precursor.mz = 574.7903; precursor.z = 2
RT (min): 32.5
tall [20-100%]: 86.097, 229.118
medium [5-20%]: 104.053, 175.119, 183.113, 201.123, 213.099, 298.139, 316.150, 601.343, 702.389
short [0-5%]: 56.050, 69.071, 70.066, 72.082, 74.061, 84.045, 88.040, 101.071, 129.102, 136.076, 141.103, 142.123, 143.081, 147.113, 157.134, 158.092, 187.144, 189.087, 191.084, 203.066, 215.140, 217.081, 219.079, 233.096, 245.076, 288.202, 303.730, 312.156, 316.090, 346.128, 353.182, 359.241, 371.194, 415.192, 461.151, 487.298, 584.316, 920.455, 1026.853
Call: IDSMTNQAIR
Reliability: 0.99
PTMs: none
Formula: C46H81N15O17S
Theoretical neutral mass: 1147.5656 Da
Precursor mass error: +0.4 ppm
Share of listed intensity explained: 76%
Protein match: Arabinogalactan endo-beta-1,4-galactanase (R53137_KAKDMLNK_00482, A0ABN9YN89)
Location: 616-625
Order not fixed by the main ion series: I1-D2
Annotated peaks: 175.119 = y1 +R, 288.202 = y2 +I, 359.241 = y3 +A, 487.298 = y4 +Q, 601.343 = y5 +N, 702.389 = y6 +T, 920.455 = y8 +SM, 229.118 = b2 +ID, 316.150 = b3 +S, 158.092 = y1-17, 584.316 = y5-17, 298.139 = b3-18, 201.123 = a2, 191.084 = SM-28 internal, 203.066 = DS internal, 219.079 = SM internal, 233.096 = MT internal, 415.192 = TNQA internal, 74.061 = T immonium, 84.045 = Q-17 immonium, 86.097 = L/I immonium, 88.040 = D immonium, 101.071 = Q immonium, 104.053 = M immonium

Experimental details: Sample: Fructobacillus tropaeoli. The sample was digested using trypsin. The measurements used Q Exactive HF as the mass spectrometer and HCD for fragmentation.